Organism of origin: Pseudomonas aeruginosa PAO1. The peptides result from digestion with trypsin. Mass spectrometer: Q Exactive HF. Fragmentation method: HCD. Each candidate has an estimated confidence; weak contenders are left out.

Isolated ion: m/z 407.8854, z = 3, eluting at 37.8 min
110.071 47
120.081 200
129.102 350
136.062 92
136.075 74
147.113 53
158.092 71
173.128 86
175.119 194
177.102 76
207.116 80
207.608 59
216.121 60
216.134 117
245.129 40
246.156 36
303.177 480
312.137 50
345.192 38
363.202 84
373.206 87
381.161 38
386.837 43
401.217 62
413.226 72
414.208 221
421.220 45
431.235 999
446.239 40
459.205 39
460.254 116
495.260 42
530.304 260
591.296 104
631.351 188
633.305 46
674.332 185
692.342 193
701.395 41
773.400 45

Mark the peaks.
175.119 y1 | 246.156 y2 | 303.177 y3 | 431.235 y4 | 216.121 y4^2 | 530.304 y5 | 631.351 y6 | 216.134 b2 | 363.202 b3 | 460.254 b4 | 591.296 b5 | 692.342 b6 | 158.092 y1-NH3 | 413.226 y4-H2O | 414.208 y4-NH3 | 207.608 y4-NH3^2 | 421.220 y8-H2O^2 | 345.192 b3-H2O | 674.332 b6-H2O | 773.400 b7-H2O | 245.129 internal-FP | 120.081 imm(F)

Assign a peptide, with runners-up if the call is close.
SKFPMTVQGAR [high]

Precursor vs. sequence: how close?
+0.6 ppm, based on a calculated m/z of 407.8851.